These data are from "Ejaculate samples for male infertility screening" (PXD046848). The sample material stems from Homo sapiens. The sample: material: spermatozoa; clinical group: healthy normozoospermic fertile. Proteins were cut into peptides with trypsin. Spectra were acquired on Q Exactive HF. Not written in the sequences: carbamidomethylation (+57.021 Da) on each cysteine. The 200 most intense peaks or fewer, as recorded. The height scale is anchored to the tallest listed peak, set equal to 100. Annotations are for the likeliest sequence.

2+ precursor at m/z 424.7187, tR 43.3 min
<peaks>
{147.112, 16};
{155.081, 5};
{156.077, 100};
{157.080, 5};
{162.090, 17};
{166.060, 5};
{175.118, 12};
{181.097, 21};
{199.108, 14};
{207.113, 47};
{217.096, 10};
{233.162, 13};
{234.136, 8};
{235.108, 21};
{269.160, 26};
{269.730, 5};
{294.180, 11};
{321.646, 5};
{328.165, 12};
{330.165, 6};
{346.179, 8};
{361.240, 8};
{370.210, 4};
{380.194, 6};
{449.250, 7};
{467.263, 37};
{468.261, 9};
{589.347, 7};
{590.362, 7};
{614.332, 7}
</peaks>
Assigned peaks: 156.077 (y1) | 157.080 (y1 13C) | 181.097 (PT-H2O internal) | 199.108 (PT internal) | 207.113 (a2) | 217.096 (b2-H2O) | 234.136 (y4²⁺) | 235.108 (b2) | 269.160 (y2) | 328.165 (FPT-H2O internal) | 346.179 (FPT internal) | 370.210 (y3) | 449.250 (y4-H2O) | 467.263 (y4) | 614.332 (y5)
ID: FSFPTIH - almost certain
Calculated monoisotopic mass: 847.4228 Da; Precursor error: +0.0 ppm; Matched intensity: 71%; Bond coverage: 5 of 6; Peptide ends: one end was not made by the enzyme